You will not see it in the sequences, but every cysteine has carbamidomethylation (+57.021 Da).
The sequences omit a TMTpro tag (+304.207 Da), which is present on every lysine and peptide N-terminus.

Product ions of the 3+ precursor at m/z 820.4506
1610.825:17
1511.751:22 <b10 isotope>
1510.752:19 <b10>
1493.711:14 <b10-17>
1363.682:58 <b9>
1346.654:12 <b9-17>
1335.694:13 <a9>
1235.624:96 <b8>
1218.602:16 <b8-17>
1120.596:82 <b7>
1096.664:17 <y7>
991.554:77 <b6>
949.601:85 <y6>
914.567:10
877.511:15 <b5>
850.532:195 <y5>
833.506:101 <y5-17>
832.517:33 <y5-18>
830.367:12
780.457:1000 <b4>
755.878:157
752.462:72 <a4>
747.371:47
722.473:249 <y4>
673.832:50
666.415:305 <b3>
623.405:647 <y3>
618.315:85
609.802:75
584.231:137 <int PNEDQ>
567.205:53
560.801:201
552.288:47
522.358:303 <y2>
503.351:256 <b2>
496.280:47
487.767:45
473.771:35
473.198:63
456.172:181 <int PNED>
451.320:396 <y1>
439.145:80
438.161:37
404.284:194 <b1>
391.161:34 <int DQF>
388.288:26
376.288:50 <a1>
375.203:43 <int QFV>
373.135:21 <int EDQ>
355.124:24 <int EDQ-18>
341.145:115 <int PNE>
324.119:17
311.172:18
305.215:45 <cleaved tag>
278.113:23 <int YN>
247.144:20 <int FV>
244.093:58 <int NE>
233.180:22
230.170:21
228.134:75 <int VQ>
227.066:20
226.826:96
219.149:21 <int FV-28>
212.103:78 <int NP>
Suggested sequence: VVYNPNEDQFVQVTAK (99%)
Mods: only the fixed ones | Formula: C99[13C]14H177N23[15N]4O33 | Monoisotopic mass: 2458.3353 Da | Error: -2.2 ppm | Share of listed intensity explained: 80% | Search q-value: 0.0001 | Protein match: Isoleucine--tRNA ligase (ileS, Q6MKX0) | Location: 869-884 | Measured neutral mass: 2458.330 Da

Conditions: The biological material was derived from Bdellovibrio bacteriovorus HD100. Conditions of this sample: strain: HD100 and K-12 MG1655; material: cell pellet; genotype: wild type; medium: Ca/HEPES buffer. The sample was digested using trypsin. Analysis was carried out on Orbitrap Fusion Lumos.